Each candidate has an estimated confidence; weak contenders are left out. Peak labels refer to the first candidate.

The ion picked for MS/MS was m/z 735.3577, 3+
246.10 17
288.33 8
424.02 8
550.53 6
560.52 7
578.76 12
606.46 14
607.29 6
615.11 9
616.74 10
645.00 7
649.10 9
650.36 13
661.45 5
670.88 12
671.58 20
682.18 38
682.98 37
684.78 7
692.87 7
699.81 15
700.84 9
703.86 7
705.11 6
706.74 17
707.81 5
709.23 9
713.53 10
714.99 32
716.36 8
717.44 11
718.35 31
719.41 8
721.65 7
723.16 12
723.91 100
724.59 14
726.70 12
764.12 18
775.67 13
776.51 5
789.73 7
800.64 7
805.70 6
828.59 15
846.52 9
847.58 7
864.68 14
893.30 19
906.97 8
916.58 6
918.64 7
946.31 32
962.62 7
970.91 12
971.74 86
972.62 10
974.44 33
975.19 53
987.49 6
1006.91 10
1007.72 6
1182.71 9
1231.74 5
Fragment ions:
- 246.10: y2
- 846.52: y7
- 645.00: y11++
- 713.53: y12++
- 764.12: y13++
- 828.59: y14++
- 893.30: y15++
- 974.44: y16++
- 692.87: y17+++
- 916.58: b7
- 987.49: b8
- 615.11: b10++
- 714.99: b12++
- 606.46: b10-H2O++
- 670.88: b11-H2O++
- 970.91: b16-H2O++
- 650.36: a5 or y16+++
- 706.74: b12-NH3++ or b12-H2O++
- 1006.91: b17-NH3++ or b17-H2O++
- 847.58: y7 isotope
Putative peptide: QKYEETHAELEASQK[+57.0215]EAR (low, 45%); else QKYEETHAELEASQKE[+57.0215]AR (very low, 25%)
Measured neutral mass: 2203.051 Da

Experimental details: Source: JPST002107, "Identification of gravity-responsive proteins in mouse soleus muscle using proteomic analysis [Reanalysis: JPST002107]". The biological material was derived from Mus musculus. Soleus muscle proteins, apparently split into soluble and insoluble fractions, tryptic digestion, LC-MS/MS data-dependent acquisition on LTQ Orbitrap Elite; Mascot search against UniProt, 1% FDR; label-free quantification in Progenesis. Conditions of this sample: strain: C57BL/6J; material: soleus muscle; treatment: hypergravity. Peptides were produced with trypsin as the protease. The spectra were recorded on LTQ Orbitrap Elite. Low-resolution MS/MS; allow 0.5 m/z on fragment masses.